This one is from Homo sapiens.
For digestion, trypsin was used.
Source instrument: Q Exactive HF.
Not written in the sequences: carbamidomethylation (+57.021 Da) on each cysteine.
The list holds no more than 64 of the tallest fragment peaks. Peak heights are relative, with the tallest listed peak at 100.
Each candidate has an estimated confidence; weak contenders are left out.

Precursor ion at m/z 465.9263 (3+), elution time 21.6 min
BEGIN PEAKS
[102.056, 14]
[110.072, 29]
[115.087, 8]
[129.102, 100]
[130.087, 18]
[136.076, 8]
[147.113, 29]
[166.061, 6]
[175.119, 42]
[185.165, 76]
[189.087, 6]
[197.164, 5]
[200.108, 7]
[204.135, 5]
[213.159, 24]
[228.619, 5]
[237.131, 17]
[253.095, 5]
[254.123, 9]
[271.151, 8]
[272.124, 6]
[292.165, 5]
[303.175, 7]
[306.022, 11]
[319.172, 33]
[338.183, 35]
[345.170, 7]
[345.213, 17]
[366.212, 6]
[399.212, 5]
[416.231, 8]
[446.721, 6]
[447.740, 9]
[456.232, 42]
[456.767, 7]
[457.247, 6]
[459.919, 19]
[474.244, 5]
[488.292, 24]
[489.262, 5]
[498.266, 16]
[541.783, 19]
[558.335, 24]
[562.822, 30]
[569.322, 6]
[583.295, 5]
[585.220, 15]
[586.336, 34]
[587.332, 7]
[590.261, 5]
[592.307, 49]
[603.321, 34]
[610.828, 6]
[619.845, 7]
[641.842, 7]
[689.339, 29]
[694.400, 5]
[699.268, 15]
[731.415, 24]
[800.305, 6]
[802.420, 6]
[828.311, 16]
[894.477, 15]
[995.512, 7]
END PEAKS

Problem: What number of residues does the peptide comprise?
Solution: 13 amino acid residues.

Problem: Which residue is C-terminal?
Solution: Arginine, symbol R.

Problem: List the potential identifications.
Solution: IVTSTYKDGKGAR
ID confidence: firm, 99%

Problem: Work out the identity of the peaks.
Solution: y1 (175.119), y3 (303.175), y5 (488.292), y6 (603.321), y7 (731.415), y7 2+ (366.212), y8 (894.477), y8 2+ (447.740), y9 2+ (498.266), y10 2+ (541.783), y11 2+ (592.307), y12 2+ (641.842), b2 (213.159), y9-H2O 2+ (489.262), y11-H2O 2+ (583.295), b9-H2O 2+ (474.244), a2 (185.165), p-H2O 3+ (459.919), imm Y (136.076)

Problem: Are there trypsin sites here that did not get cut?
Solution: The enzyme failed to cut after K7 and K10, giving a count of 2.

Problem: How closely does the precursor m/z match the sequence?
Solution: Since the calculated m/z is 465.9245, the error works out to +3.8 ppm.

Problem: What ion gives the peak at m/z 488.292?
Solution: m/z 488.292 corresponds to y5, i.e. the last 5 residues (GKGAR), charge 1+.

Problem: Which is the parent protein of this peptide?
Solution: Cathepsin Z (CTSZ, Q9UBR2), residues 275 to 287.